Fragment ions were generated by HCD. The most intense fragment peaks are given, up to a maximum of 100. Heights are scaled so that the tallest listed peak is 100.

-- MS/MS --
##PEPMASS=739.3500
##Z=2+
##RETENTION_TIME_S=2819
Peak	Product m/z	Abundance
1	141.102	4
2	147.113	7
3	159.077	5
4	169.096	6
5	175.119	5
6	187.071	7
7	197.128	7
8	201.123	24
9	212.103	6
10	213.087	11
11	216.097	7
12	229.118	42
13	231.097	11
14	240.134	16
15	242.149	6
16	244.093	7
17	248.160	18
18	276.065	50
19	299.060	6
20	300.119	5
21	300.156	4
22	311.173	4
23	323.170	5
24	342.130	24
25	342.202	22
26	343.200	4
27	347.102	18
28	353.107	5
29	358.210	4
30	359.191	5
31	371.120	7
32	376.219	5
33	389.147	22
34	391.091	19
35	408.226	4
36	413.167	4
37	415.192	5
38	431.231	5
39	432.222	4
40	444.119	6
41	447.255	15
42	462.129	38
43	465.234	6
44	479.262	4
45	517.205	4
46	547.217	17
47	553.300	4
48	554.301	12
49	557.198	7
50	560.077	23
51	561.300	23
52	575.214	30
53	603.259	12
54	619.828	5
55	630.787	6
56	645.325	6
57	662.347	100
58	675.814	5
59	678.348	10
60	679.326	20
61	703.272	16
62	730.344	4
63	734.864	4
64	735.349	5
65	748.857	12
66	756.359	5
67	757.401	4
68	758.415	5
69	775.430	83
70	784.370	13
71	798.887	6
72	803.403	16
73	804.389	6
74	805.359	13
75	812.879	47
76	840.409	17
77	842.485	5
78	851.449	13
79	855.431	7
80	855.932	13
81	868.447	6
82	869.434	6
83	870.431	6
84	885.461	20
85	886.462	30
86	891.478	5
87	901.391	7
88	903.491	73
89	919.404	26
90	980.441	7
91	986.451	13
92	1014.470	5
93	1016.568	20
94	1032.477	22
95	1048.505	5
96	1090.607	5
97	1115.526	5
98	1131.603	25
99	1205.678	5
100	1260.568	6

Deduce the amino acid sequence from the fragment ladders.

The precursor ion (m/z 739.3500, charge 2+) has a neutral mass of 1476.685 Da.

y series read C-terminus first; origin at water plus a proton (19.018):
y1 147.113: +128.095 = K
y2 248.160: +101.047 = T
y3 376.219: +128.059 = Q
y4 447.255: +71.036 = A
y5 561.300: +114.045 = N
y6 662.347: +101.047 = T
y7 775.430: +113.083 = L/I
y8 903.491: +128.061 = Q
y9 1016.568: +113.077 = L/I
y10 1131.603: +115.035 = D
Last y -> MH+ (whole peptide): 346.09 = a stretch of undetermined residues

b ions: N-terminus first, starting mass one proton (1.007):
b? 187.071: +186.064 = possibly W, or A + D, or E + G
b? 347.102: +160.031 = C(+57.02)
b? 462.129: +115.027 = D
b? 575.214: +113.085 = L/I
b? 703.272: +128.058 = Q

So far the sequence reads [gap 186.064]C(+57.02)DLQLTNAQTK, with masses in place of the unread parts. L stands for leucine or isoleucine, which have the same mass.

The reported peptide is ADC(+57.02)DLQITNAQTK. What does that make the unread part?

186.064: AD, 186.064 by calculation
Whole peptide: calculated 1476.688 Da, measured 1476.685.

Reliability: very strong, 99%
Matched peaks:
ion	m/z
y1	147.113
a2	159.077
b2	187.071
DL-CO internal	201.123
TN internal	216.097
DL internal	229.118
LQ internal	242.149
y2	248.160
DC(+57.02) internal	276.065
QIT internal	343.200
b3	347.102
y3-H2O	358.210
y3-NH3	359.191
y3	376.219
C(+57.02)DL internal	389.147
DC(+57.02)D internal	391.091
TNAQ internal	415.192
b4-H2O	444.119
y4	447.255
b4	462.129
C(+57.02)DLQ internal	517.205
a5	547.217
b5-H2O	557.198
y5	561.300
b5	575.214
y6-NH3	645.325
y6	662.347
b6	703.272
precursor-H2O 2+	730.344
y7	775.430
y8-NH3	886.462
y8	903.491
y9	1016.568
y10	1131.603